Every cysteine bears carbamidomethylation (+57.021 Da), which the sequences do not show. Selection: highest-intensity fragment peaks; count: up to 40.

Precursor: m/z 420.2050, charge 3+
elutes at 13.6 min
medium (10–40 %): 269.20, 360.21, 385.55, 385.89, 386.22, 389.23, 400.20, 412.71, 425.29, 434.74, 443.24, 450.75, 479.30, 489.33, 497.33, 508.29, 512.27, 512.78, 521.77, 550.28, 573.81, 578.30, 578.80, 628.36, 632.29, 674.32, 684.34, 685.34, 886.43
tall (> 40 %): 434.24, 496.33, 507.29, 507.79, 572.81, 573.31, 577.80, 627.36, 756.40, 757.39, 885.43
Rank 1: NMKEEMARHL
Estimated probability: 99%
Modifications: none | Elemental formula: C51H87N17O16S2 | Calculated monoisotopic mass: 1257.5958 Da | Error: -2.1 ppm | Protein's organism: Homo sapiens | Precursor neutral mass: 1257.593 Da | Termini: one end was not made by the enzyme
Assigned peaks: 507.29 (y8 2+); 627.36 (y5); 496.33 (y4); 885.43 (y7); 756.40 (y6); 572.81 (y9 2+); 757.39 (y6 M+1); 443.24 (y7 2+); 886.43 (y7 M+1); 269.20 (y2); 479.30 (y4-NH3); 628.36 (y5 M+1); 632.29 (b5); 425.29 (y3); 497.33 (y4 M+1)

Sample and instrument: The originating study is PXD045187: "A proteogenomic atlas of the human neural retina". The biological source of the sample is Homo sapiens. Sample details: material: neural retina; clinical group: healthy (no visual impairment). Cleavage enzyme: chymotrypsin. The spectra were recorded on timsTOF Pro 2. Fragments were measured at unit resolution, so match them within 0.5 m/z.